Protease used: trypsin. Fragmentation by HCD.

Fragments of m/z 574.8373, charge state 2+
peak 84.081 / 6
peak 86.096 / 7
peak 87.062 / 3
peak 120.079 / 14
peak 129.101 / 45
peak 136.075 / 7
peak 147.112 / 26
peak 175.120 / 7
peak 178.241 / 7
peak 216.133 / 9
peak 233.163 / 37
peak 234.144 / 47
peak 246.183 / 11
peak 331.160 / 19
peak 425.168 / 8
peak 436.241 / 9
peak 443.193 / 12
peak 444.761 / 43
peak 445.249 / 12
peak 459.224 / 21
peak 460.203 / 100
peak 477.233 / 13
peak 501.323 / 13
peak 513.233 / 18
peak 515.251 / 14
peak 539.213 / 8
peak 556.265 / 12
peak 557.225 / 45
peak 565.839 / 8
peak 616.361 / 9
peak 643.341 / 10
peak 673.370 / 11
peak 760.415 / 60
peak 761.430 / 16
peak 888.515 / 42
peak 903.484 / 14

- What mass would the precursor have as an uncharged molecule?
  Applying (m/z − 1.00728) × 2 yields 1147.660 Da.

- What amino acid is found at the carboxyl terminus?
  K, lysine.

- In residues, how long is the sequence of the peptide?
  The peptide is 11 residues long.

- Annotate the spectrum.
  imm K-NH3: 84.081
imm L/I: 86.096
imm F: 120.079
y1-H2O: 129.101
y1: 147.112
a2: 233.163
y2: 246.183
y9-NH3^2: 436.241
y9^2: 444.761
precursor-H2O^2: 565.839
y6: 616.361
y8: 760.415
y9: 888.515
b9: 903.484

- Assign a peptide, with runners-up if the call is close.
  FLKSGDAALVK (confident)

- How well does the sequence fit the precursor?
  The mass error is -0.1 ppm, as the calculated m/z is 574.8373.